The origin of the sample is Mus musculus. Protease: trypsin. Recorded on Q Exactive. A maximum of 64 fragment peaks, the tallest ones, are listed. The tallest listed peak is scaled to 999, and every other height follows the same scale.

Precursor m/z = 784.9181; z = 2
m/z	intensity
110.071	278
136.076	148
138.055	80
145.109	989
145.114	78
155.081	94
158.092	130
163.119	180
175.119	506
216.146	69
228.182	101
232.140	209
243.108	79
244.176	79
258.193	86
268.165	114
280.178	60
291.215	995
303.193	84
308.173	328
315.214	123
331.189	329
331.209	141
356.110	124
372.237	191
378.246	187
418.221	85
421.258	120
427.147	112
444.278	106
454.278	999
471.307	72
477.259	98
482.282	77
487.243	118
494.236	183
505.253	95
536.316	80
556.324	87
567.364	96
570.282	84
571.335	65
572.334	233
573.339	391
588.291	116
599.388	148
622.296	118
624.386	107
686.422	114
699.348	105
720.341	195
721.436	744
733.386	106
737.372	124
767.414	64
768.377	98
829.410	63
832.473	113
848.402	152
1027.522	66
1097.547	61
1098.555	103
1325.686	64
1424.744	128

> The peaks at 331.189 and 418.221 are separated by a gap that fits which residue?
Observed difference: 87.032. Matching residue: serine (S). Residue mass: 87.032.

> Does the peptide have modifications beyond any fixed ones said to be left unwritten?
Yes: an iTRAQ 4-plex tag on the N-terminus and an iTRAQ 4-plex tag on K11.

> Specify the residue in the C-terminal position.
K, lysine.

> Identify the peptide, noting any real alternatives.
[iTRAQ4plex]-WSSTNQPGIYK[iTRAQ4plex]
Estimated confidence: firm, 99%
Alternative assignments: none found

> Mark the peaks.
291.215 [y1], 454.278 [y2], 567.364 [y3], 624.386 [y4], 721.436 [y5], 331.189 [b1], 418.221 [b2], 505.253 [b3], 720.341 [b5], 848.402 [b6], 832.473 [y6-NH3], 487.243 [b3-H2O], 588.291 [b4-H2O], 1097.547 [b9-H2O], 303.193 [a1], 477.259 [a3], 155.081 [internal PG], 243.108 [internal NQ], 268.165 [internal PGI], 136.076 [imm Y], 145.109 [cleaved tag]

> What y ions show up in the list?
y1, y2, y3, y4 and y5.

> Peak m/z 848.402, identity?
That's b6 at m/z 848.402, in other words the first 6 residues (WSSTNQ), charge 1+.

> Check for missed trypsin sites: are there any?
Zero missed sites.